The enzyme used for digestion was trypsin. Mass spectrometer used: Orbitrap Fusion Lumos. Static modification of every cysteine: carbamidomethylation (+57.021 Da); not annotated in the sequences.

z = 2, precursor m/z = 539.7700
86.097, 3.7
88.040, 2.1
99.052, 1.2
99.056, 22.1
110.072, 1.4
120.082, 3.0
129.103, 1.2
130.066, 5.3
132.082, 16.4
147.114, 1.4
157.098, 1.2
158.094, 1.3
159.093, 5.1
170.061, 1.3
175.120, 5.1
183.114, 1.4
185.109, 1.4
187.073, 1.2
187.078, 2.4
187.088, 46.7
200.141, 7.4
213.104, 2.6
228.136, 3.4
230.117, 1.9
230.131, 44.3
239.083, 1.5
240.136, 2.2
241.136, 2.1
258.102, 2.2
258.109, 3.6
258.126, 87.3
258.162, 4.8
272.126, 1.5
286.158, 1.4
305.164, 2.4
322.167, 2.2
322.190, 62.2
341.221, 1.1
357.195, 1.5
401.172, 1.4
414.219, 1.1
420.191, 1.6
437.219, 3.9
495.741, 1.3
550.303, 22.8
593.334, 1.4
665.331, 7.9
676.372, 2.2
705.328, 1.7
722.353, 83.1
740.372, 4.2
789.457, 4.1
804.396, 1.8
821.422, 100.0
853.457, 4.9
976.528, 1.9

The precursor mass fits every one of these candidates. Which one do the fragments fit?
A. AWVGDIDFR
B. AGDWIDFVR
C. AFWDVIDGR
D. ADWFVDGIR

A - AWVGDIDFR. Ion matches (b and y): 10 for A, 1 for B, 1 for C and 2 for D.

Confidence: confident, 99%
What each peak is: 175.120 -> y1 +R | 322.190 -> y2 +F | 437.219 -> y3 +D | 550.303 -> y4 +I | 665.331 -> y5 +D | 722.353 -> y6 +G | 821.422 -> y7 +V | 258.126 -> b2 +AW | 357.195 -> b3 +V | 414.219 -> b4 +G | 158.094 -> y1-NH3 | 305.164 -> y2-NH3 | 420.191 -> y3-NH3 | 705.328 -> y6-NH3 | 804.396 -> y7-NH3 | 495.741 -> y8-NH3++ | 230.131 -> a2 | 129.103 -> internal VG-CO | 157.098 -> internal VG | 258.162 -> internal WV-CO | 272.126 -> internal VGD | 286.158 -> internal WV | 401.172 -> internal GDID | 86.097 -> immonium L/I | 88.040 -> immonium D | 120.082 -> immonium F | 159.093 -> immonium W